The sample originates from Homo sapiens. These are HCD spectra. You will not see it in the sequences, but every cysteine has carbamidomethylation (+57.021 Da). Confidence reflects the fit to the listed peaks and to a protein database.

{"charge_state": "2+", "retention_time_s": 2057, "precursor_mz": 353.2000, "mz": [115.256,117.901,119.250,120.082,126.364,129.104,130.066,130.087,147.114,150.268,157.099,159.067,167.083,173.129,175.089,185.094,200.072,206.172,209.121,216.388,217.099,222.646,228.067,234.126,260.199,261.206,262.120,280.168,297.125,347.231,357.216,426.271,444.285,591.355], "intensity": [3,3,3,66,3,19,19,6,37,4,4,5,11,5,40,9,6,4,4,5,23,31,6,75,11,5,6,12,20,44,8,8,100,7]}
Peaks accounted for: 444.285 [y4], 234.126 [a2], 120.082 [F immonium], 347.231 [y3], 147.114 [y1], 222.646 [y4 2+], 129.104 [y1-H2O], 260.199 [y2], 167.083 [int(PS-H2O)], 185.094 [int(PS)], 426.271 [y4-H2O], 591.355 [y5], 130.087 [y1-NH3], 262.120 [b2], 157.099 [int(PS-CO)]
Best candidate: NFPSLK, 90%
Mods: none | Chemical formula: C33H52N8O9 | Precursor error: -0.4 ppm | Intensity explained: 71% | Cleavages seen: 5 of 5 | Residues the ladder does not order: none